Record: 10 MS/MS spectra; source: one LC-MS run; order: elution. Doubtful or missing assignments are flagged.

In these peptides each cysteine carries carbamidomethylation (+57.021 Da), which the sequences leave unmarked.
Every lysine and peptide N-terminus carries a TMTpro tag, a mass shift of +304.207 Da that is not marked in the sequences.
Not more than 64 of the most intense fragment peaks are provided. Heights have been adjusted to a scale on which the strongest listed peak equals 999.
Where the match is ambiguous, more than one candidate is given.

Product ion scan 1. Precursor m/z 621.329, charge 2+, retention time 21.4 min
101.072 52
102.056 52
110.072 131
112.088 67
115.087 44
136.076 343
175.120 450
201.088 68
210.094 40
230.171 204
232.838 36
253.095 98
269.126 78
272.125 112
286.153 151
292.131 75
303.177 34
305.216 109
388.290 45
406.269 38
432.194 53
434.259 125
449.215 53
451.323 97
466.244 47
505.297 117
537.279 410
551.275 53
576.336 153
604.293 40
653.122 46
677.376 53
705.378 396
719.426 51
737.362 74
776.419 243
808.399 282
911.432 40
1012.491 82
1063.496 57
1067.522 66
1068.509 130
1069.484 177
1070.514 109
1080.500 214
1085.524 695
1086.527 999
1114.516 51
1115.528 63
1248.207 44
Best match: EAAEAYQR
Match confidence: confident
PTMs: only the fixed ones
Intensity explained: 47%
Bonds covered: 7 of 7
From protein: Superkiller complex protein 3 (Skic3, F8VPK0)
Interpreted peaks: 175.120: y1; 537.279: y4; 705.378: b4; 136.076: imm. Y; 808.399: y7; 776.419: b5; 576.336: b3; 286.153: y2-NH3; 434.259: b1; 505.297: b2; 272.125: AAE internal; 305.216: intact tag; 292.131: YQ internal; 737.362: y6; 201.088: AE internal; 112.088: imm. R-NH3; 449.215: y3-NH3; 101.072: imm. Q; 102.056: imm. E; 466.244: y3; 303.177: y2

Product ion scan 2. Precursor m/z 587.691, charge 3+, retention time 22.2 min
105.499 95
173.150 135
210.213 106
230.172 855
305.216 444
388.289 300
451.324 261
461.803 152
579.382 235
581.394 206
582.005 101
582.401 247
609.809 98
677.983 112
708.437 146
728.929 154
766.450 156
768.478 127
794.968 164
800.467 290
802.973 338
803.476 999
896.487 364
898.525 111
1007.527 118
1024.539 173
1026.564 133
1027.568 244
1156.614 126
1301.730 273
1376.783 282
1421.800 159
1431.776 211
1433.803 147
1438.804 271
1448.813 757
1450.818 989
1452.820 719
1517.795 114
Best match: KQGMEQK
Match confidence: probable
PTMs: only the fixed ones
Intensity explained: 17%
Bonds covered: 5 of 6
From protein: Protein bassoon (Bsn, O88737)
Interpreted peaks: 305.216: intact tag; 896.487: y5; 451.324: y1; 579.382: y2; 1024.539: y6; 461.803: b3^2+; 1007.527: y6-NH3; 582.005: precursor-NH3^3+

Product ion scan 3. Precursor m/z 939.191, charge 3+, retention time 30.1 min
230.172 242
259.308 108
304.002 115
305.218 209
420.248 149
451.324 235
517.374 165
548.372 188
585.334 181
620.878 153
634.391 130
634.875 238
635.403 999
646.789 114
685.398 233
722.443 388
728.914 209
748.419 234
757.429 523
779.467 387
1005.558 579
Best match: DKTESVTSGPLSPEGSPSK
Match confidence: confident
PTMs: only the fixed ones
Intensity explained: 79%
Bonds covered: 11 of 18
From protein: Beta-adducin (Add2, Q9QYB8)
Interpreted peaks: 635.403: y3; 1005.558: y7; 757.429: b9^2+; 722.443: y4; 779.467: y5; 634.875: b6^2+; 451.324: y1; 748.419: b9-H2O^2+; 685.398: b7^2+; 728.914: b8^2+; 305.218: intact tag; 585.334: b5^2+; 420.248: b1

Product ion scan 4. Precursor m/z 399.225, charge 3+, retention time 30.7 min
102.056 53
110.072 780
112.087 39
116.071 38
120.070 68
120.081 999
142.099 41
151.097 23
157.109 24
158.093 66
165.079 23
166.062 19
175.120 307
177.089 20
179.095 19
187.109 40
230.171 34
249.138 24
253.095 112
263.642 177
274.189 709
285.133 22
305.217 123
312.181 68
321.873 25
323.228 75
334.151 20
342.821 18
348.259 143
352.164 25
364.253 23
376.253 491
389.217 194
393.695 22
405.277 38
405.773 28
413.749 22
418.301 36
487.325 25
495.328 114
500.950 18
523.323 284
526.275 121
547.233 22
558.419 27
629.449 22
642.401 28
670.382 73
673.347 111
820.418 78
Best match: AFFHDVR
Match confidence: confident
PTMs: only the fixed ones
Intensity explained: 84%
Bonds covered: 6 of 6
From protein: Antiviral innate immune response receptor RIG-I (Rigi, Q6Q899)
Interpreted peaks: 120.081: imm. F; 110.072: imm. H; 274.189: y2; 376.253: b1; 175.120: y1; 523.323: b2; 389.217: y3; 263.642: y4^2+; 348.259: a1; 305.217: intact tag; 526.275: y4; 495.328: a2; 253.095: HD internal; 673.347: y5; 820.418: y6; 158.093: y1-NH3; 112.087: imm. R-NH3; 642.401: a3; 352.164: HDV internal; 157.109: y1-H2O; 547.233: FFHD internal

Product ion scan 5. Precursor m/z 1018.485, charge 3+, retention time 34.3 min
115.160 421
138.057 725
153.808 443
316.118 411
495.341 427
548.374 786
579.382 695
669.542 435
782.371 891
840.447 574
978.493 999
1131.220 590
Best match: ETCSPVSEGEEFSSPATNTCGAK
Match confidence: possible
Interpreted peaks: 978.493: b6; 782.371: b4; 579.382: y3; 840.447: y5

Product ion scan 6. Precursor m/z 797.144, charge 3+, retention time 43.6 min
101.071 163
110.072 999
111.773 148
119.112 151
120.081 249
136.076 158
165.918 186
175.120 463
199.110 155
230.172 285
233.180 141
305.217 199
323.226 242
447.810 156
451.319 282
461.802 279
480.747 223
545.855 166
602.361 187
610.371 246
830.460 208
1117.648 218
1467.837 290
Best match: NKAPAEVQITAEQLLR
Match confidence: probable
PTMs: only the fixed ones
Intensity explained: 35%
Bonds covered: 5 of 15
From protein: Crooked neck-like protein 1 (Crnkl1, P63154)
Interpreted peaks: 175.120: y1; 1467.837: y13; 461.802: b3^2+; 610.371: b6^2+; 830.460: y7; 305.217: intact tag; 545.855: b5^2+; 101.071: imm. Q

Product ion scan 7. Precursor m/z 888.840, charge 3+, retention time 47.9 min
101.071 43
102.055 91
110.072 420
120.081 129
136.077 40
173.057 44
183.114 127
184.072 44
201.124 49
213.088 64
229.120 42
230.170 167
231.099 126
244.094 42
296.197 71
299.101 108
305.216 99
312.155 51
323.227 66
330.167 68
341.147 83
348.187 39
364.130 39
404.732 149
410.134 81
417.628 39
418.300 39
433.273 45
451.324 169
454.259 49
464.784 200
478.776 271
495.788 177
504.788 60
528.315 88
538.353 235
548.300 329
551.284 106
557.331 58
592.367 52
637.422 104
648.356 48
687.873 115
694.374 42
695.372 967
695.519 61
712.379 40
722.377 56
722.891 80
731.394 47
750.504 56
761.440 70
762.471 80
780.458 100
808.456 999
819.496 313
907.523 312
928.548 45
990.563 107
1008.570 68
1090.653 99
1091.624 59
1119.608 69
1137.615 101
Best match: SLSLGGHVGFDSLPDQLVSK
Match confidence: confident
PTMs: only the fixed ones
Intensity explained: 30%
Bonds covered: 12 of 19
From protein: Septin-8 (Septin8, Q8CHH9)
Interpreted peaks: 110.072: imm. H; 819.496: b6; 478.776: b7^2+; 538.353: y2; 451.324: y1; 120.081: imm. F; 687.873: b11^2+; 637.422: y3; 305.216: intact tag; 1090.653: y7; 528.315: b8^2+; 341.147: PDQ internal; 762.471: b5; 722.377: b12-H2O^2+; 750.504: y4; 592.367: b3; 731.394: b12^2+; 101.071: imm. Q

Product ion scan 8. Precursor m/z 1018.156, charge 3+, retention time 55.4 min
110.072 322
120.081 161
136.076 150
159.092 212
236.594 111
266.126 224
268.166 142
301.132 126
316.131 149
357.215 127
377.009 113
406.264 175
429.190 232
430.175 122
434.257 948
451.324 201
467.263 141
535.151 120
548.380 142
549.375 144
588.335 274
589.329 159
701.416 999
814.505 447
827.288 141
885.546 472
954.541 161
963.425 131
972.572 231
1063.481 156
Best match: EPGLLASCSDDGEVAFWEYHQPAGL
Match confidence: probable
PTMs: only the fixed ones
Intensity explained: 76%
Bonds covered: 7 of 24
From protein: Probable cytosolic iron-sulfur protein assembly protein CIAO1 (Ciao1, Q99KN2)
Interpreted peaks: 701.416: b4; 434.257: b1; 885.546: b6; 814.505: b5; 110.072: imm. H; 588.335: b3; 429.190: YHQ internal; 972.572: b7; 266.126: HQ internal; 159.092: imm. W; 406.264: a1; 120.081: imm. F; 136.076: imm. Y; 316.131: WE internal; 268.166: PGL internal; 357.215: y4; 301.132: YH internal; 430.175: EYH internal

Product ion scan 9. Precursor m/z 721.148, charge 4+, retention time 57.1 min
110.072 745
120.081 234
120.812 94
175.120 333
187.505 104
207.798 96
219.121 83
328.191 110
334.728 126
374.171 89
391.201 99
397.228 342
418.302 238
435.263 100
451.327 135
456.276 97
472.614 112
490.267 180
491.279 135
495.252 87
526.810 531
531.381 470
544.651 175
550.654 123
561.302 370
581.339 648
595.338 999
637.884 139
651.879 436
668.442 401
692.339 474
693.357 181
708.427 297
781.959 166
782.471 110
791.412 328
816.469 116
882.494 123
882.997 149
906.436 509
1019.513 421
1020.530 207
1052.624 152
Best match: ILHPSEAHILFSNVLDVMAVSER
Match confidence: confident
PTMs: only the fixed ones
Intensity explained: 80%
Bonds covered: 19 of 22
From protein: Ephexin-1 (Ngef, Q8CHT1)
Interpreted peaks: 595.338: b8^2+; 110.072: imm. H; 526.810: b7^2+; 906.436: y8; 692.339: y6; 531.381: b2; 651.879: b9^2+; 1019.513: y9; 668.442: b3; 561.302: y5; 397.228: b8^3+; 175.120: y1; 791.412: y7; 708.427: b10^2+; 418.302: b1; 120.081: imm. F; 490.267: y4; 781.959: b11^2+; 1052.624: b7; 882.997: b13^2+ isotope; 491.279: b6^2+; 334.728: b3^2+; 550.654: b12^3+; 882.494: b13^2+; 816.469: b12-H2O^2+; 472.614: b10^3+; 328.191: VLD internal; 391.201: y3; 374.171: y3-NH3

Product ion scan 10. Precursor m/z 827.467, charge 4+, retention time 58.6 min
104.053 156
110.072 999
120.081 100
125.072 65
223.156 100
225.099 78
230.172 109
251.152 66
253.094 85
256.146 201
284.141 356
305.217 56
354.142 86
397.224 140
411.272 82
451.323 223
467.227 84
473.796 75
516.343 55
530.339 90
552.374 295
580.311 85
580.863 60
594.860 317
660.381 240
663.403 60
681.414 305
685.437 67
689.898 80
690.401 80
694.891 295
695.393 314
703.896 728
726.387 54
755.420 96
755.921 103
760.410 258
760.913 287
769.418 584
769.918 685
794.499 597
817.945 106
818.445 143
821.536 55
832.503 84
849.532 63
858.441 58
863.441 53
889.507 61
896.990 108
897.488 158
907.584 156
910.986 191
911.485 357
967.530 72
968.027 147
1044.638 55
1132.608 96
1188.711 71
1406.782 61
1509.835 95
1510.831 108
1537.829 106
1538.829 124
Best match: RIQFPIEMSMPWILTDHILETK
Match confidence: confident
PTMs: only the fixed ones
Intensity explained: 88%
Bonds covered: 16 of 21
Interpreted peaks: 110.072: imm. H; 703.896: b9^2+; 769.918: b10^2+ isotope; 794.499: y4; 769.418: b10^2+; 911.485: b12^2+ isotope; 284.141: PW internal; 594.860: b7^2+; 695.393: b9-H2O^2+ isotope; 681.414: y3; 694.891: b9-H2O^2+; 552.374: y2; 760.913: b10-H2O^2+ isotope; 760.410: b10-H2O^2+; 660.381: b8^2+; 451.323: y1; 256.146: PW-CO internal; 910.986: b12^2+; 104.053: imm. M; 907.584: y5; 968.027: b13^2+ isotope; 818.445: b11^2+ isotope; 397.224: PWI internal; 1538.829: b10 isotope; 1510.831: a10 isotope; 817.945: b11^2+; 1537.829: b10; 223.156: HI-CO internal; 120.081: imm. F; 1509.835: a10; 530.339: b6^2+; 354.142: TDH internal; 253.094: DH internal; 467.227: LTDH internal; 832.503: b4-NH3; 225.099: DH-CO internal; 473.796: b5^2+; 967.530: b13^2+; 1188.711: b7; 685.437: b3-NH3; 251.152: HI internal; 849.532: b4; 1406.782: b9; 663.403: y3-H2O; 305.217: intact tag; 1044.638: y6; 821.536: a4; 726.387: PWILTD internal

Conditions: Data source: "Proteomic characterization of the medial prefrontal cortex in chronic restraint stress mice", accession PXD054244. Organism: Mus musculus. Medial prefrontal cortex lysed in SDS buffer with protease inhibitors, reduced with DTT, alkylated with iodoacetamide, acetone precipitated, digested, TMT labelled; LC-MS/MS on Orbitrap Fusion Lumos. Experimental condition: material: medial prefrontal cortex. The protease here was trypsin. Spectra were acquired on Orbitrap Fusion Lumos.